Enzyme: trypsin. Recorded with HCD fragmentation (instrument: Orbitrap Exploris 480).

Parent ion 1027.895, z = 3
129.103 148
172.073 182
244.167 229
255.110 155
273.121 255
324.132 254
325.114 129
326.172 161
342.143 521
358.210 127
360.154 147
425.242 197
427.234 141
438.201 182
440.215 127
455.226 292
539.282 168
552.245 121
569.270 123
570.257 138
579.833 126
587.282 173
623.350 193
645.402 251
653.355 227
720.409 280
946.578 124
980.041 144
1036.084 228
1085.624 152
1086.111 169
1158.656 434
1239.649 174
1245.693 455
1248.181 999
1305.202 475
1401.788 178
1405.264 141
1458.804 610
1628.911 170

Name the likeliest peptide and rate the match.
NGTSINPDLVIDLTGIGGVSPDLISKFNPK
Match confidence: firm

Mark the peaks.
1458.804 [y14]; 342.143 [b4-H2O]; 1245.693 [y11]; 1158.656 [y10]; 455.226 [b5-H2O]; 720.409 [y6]; 273.121 [b3]; 244.167 [y2]; 1036.084 [y20^2]; 653.355 [internal PDLVID]; 425.242 [internal PDLV]; 623.350 [y11^2]; 172.073 [b2]; 1401.788 [y13]; 587.282 [b6]; 1628.911 [y16]; 326.172 [internal PDL]; 255.110 [b3-H2O]; 1085.624 [y21^2]; 129.103 [y1-H2O]; 360.154 [b4]; 570.257 [b6-NH3]; 358.210 [y3]; 440.215 [internal INPD]; 579.833 [y10^2]; 946.578 [y8]; 569.270 [b6-H2O]

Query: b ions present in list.
b2, b3, b4 and b6.

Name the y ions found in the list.
y2, y3, y6, y8, y10, y11, y13, y14, y16, y20 and y21.

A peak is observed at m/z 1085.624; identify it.
That's y21^2 at m/z 1085.624, in other words the last 21 residues (VIDLTGIGGVSPDLISKFNPK), charge 2+.